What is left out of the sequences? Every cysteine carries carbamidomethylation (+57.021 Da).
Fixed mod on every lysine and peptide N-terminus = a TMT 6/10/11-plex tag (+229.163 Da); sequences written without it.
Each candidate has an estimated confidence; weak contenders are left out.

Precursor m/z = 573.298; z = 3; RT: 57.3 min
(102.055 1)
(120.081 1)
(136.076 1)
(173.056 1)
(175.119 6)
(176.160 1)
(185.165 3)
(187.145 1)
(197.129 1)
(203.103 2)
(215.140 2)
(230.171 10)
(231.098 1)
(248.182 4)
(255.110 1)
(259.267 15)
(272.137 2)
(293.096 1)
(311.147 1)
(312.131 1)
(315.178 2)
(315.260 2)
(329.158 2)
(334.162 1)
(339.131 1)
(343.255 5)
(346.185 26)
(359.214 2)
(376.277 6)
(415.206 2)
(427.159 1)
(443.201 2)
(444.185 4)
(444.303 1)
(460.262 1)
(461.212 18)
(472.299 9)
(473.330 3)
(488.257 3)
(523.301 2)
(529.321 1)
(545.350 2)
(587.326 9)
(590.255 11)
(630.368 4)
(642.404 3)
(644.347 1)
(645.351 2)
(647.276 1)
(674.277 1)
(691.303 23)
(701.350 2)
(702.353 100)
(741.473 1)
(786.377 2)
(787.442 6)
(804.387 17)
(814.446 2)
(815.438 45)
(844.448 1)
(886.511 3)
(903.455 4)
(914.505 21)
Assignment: IEDDIVITEN[+0.9840]GNR 0.99
Molecular formula: C69[13C]4H121N18[15N]O28
Calculated mass: 1716.8733 Da
Explained intensity: 82%
From protein: Uncharacterized peptidase YqhT (yqhT, P54518)
Location: 329-341
Species: Bacillus subtilis
Precursor neutral mass: 1716.872 Da
Order not shown by the fragments: G11-N12
Interpreted peaks: 102.055 imm E, 173.056 int. N[+0.9840]G, 175.119 y1, 187.145 int. IT-CO, 197.129 int. IT-H2O, 203.103 int. TE-CO, 215.140 int. IT, 230.171 tag ion, 231.098 int. TE, 272.137 y2-NH3, 315.260 a1, 329.158 y3-NH3, 343.255 b1, 346.185 y3, 443.201 y4-H2O, 444.185 y4-NH3, 444.303 a2, 461.212 y4, 472.299 b2, 587.326 b3, 590.255 y5, 674.277 y6-NH3, 691.303 y6, 702.353 b4, 786.377 y7-H2O, 787.442 a5, 804.387 y7, 815.438 b5, 886.511 a6, 903.455 y8, 914.505 b6

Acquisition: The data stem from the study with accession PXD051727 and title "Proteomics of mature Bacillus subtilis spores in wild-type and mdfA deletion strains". Organism(s): Bacillus subtilis PY79. Sample conditions: strain: PY79; material: mature spores; extract: high pH reversed-phase peptide fraction; fraction: 1. Protease used: trypsin. Note that the instrument was Orbitrap Fusion.